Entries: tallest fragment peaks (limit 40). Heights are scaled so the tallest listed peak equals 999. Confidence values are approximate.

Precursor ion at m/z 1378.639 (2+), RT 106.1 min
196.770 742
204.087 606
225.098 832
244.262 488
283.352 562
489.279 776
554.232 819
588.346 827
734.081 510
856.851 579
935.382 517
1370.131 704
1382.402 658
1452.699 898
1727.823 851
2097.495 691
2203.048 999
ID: HSTNNPYSQFQDEYSLEQVINSR (probable)
Modified residues: none
Formula: C118H174N34O43
Calculated monoisotopic mass: 2755.2474 Da
Backbone bonds with an ion: 6 of 22
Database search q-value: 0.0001
Precursor neutral mass: 2755.263 Da
Order not shown by the fragments: H1-S2, T3-N5, P6-Q9, F10-Q11, D12-Q18, I20-R23
Marked peaks:
m/z 2203.05: y18
m/z 1452.70: y12
m/z 1727.82: y14
m/z 225.10: b2
m/z 588.35: y5
m/z 554.23: b5
m/z 489.28: y4

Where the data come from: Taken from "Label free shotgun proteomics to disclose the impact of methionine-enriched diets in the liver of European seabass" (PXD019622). Taxon: Dicentrarchus labrax. Recorded for this sample: material: liver; time: 85 days of feeding. Protein digestion was performed with trypsin. Acquisition was done on Q Exactive.